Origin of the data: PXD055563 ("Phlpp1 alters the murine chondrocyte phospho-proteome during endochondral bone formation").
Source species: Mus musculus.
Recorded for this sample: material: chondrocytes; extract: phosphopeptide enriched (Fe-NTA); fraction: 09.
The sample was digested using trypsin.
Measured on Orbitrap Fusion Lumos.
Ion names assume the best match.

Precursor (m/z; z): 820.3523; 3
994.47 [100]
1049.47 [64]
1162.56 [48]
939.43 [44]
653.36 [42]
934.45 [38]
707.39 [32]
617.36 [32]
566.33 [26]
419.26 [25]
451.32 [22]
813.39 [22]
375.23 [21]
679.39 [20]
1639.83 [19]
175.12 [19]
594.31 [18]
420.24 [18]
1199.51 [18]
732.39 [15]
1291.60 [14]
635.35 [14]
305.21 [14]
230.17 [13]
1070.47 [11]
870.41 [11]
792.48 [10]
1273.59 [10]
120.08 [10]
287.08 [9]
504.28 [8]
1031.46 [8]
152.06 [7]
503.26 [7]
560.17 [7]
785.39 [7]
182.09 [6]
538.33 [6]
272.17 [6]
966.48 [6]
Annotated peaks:
175.12,y1 +R
375.23,y3 +SL
504.28,y4 +E
617.36,y5 +L
732.39,y6 +D
934.45,y8 +DS
1049.47,y9 +D
1162.56,y10 +L
1291.60,y11 +E
419.26,b1 +(+304.21)-N
566.33,b2 +F
653.36,b3 +S
813.39,b4 +C(+57.02)
870.41,b5 +G
1031.46,y9-18
1273.59,y11-18
635.35,b3-18
939.43,b6-98
1070.47,b7-98
1199.51,b8-98
538.33,a2
785.39,a4
120.08,immonium F
305.21,cleaved tag
Top hit: (+304.21)-NFSC(+57.02)GS(+79.97)MELDDSDLESLR, secure, 99%
Modified residues: a TMTpro tag on the N-terminus, carbamidomethylation on C4 and phosphorylation on S6
Molecular formula: C91[13C]7H157N24[15N]2O41PS2
Mass error: -0.1 ppm
Intensity explained: 64%
Bond coverage: 14 of 17
Protein: Pleckstrin homology-like domain family B member 2 (Phldb2, Q8K1N2)
Protein positions: 378-395
Taxon: Mus musculus
Measured neutral mass: 2458.035 Da
Order taken from the database: S6-M7, D11-S12, S16-L17